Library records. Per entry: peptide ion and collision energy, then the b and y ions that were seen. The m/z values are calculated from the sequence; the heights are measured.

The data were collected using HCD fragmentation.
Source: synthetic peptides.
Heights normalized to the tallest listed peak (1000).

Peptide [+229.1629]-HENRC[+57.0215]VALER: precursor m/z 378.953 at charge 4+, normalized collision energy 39
175.119;1000 "y1"
184.118;354 "b1(2+)"
248.639;83 "b2(2+)"
256.143;115 "b4(3+)"
304.162;594 "y2"
305.661;83 "b3(2+)"
309.487;177 "b5(3+)"
367.229;531 "b1"
383.712;688 "b4(2+)"
417.246;771 "y3"
452.245;31 "y7(2+)"
463.727;438 "b5(2+)"
488.283;521 "y4"
496.272;104 "b2"
509.267;156 "y8(2+)"
513.261;167 "b6(2+)"
548.780;31 "b7(2+)"
573.788;104 "y9(2+)"
587.351;42 "y5"
610.315;62 "b3"
747.382;42 "y6"

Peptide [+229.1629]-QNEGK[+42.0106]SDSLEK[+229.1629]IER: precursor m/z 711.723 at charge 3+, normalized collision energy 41
175.119;1000 "y1"
304.162;120 "y2"
358.229;520 "b1"
387.755;180 "y4(2+)"
414.724;20 "b5(2+)"
417.246;110 "y3"
452.277;30 "y5(2+)"
472.272;260 "b2"
508.819;20 "y6(2+)"
552.335;480 "y7(2+)"
601.314;240 "b3"
609.848;30 "y8(2+)"
653.364;40 "y9(2+)"
658.336;240 "b4"
766.928;60 "y11(2+)"
774.503;90 "y4"
828.441;170 "b5"
831.449;20 "y12(2+)"
888.470;50 "y13(2+)"
903.546;50 "y5"
915.473;60 "b6"
980.025;40 "b13(2+)"
1016.630;30 "y6"
1030.500;180 "b7"
1103.662;120 "y7"
1117.532;50 "b8"
1218.689;40 "y8"
1230.616;30 "b9"
1305.721;70 "y9"
1359.659;40 "b10"
1532.848;20 "y11"

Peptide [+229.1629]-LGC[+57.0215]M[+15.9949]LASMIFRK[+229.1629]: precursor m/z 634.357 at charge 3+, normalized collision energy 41
343.254;458 "b1"
376.276;1000 "y1"
400.276;292 "b2"
462.289;83 "y5(2+)"
505.805;83 "y6(2+)"
541.323;125 "y7(2+)"
560.306;583 "b3"
597.865;375 "y8(2+)"
679.445;167 "y3"
707.342;375 "b4"
820.426;125 "b5"
923.570;208 "y5"
1010.602;500 "y6"
1081.639;500 "y7"
1194.723;208 "y8"
1525.789;417 "b11"

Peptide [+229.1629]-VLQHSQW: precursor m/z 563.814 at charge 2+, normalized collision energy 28
205.097;30 "y1"
329.239;40 "b1"
333.156;150 "y2"
354.224;240 "b4(2+)"
397.740;450 "b5(2+)"
420.188;80 "y3"
442.323;80 "b2"
461.769;1000 "b6(2+)"
557.247;90 "y4"
570.381;420 "b3"
707.440;360 "b4"
794.472;280 "b5"
798.389;10 "y6"
922.531;10 "b6"